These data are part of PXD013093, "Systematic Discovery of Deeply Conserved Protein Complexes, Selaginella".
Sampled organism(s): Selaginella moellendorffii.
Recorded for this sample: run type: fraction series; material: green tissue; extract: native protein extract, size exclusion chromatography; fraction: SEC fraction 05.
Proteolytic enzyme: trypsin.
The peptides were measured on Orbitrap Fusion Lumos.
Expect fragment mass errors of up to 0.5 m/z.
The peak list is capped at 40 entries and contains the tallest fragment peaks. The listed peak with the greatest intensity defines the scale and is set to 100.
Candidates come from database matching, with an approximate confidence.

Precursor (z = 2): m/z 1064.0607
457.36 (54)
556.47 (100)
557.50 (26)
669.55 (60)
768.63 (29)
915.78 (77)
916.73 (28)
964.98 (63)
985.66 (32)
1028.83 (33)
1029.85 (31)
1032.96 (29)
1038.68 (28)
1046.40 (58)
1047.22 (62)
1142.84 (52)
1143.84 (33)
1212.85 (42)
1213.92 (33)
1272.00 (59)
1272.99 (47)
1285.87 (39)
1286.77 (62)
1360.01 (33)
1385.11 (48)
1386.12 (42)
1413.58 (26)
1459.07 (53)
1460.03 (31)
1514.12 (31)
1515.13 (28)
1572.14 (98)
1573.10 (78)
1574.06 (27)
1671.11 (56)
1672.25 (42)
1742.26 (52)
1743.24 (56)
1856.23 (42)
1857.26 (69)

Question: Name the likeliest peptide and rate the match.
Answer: AGELTAAELENLM(+15.99)VIVANPR [0.99]

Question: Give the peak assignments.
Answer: 457.36 (y(4)), 556.47 (y(5) +V), 669.55 (y(6) +I), 768.63 (y(7) +V), 915.78 (y(8) +M(+15.99)), 1028.83 (y(9) +L), 1142.84 (y(10) +N), 1272.00 (y(11) +E), 1385.11 (y(12) +L), 1514.12 (y(13) +E), 985.66 (b(10)), 1212.85 (b(12) +NL), 1360.01 (b(13) +M(+15.99)), 1459.07 (b(14) +V), 1572.14 (b(15) +I), 1671.11 (b(16) +V), 1742.26 (b(17) +A), 1856.23 (b(18) +N), 557.50 (y(5) isotope), 916.73 (y(8) isotope), 1143.84 (y(10) isotope), 1213.92 (b(12) isotope), 1272.99 (y(11) isotope), 1386.12 (y(12) isotope), 1460.03 (b(14) isotope), 1515.13 (y(13) isotope), 1573.10 (b(15) isotope), 1672.25 (b(16) isotope), 1743.24 (b(17) isotope)

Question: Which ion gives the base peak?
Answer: For m/z 556.47, the assignment is y(5): the last 5 residues (VANPR), charge 1+.

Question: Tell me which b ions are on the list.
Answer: b10, b12, b13, b14, b15, b16, b17 and b18.

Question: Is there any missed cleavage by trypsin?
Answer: None were missed.